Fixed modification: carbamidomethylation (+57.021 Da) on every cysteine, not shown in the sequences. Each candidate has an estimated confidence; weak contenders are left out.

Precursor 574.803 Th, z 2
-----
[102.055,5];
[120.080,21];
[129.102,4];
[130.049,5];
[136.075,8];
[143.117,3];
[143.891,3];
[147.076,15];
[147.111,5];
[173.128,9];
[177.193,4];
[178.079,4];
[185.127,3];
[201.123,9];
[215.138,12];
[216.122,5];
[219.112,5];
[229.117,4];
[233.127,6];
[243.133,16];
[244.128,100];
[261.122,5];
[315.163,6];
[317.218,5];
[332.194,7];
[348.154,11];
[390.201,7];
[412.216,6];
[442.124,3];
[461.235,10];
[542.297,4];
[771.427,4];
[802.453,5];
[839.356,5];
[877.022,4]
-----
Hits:
#1 LEFAIYPAPQ (prob. 99%)
Calculated mass: 1147.5914 Da
Intensity explained: 76%
Bonds covered: 7 of 9
Termini: one end was not made by the enzyme
Order taken from the database: L1-E2, I5-Y6
Interpreted peaks:
- 244.128: y2
- 120.080: F immonium
- 243.133: b2
- 147.076: y1
- 215.138: a2
- 348.154: internal EFA
- 461.235: b4
- 136.075: Y immonium
- 390.201: b3
- 332.194: internal FAI
- 233.127: internal YP-CO
- 315.163: y3
- 412.216: y4
- 102.055: E immonium
- 261.122: internal YP
- 219.112: internal FA
- 130.049: y1-NH3
- 185.127: internal AI

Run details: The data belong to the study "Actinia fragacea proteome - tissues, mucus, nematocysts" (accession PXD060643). Organism(s): Actinia fragacea. Sample details: extract: SDT buffer protein extract, trypsin digest. Peptides were generated by digestion with trypsin. Source instrument: Q Exactive HF.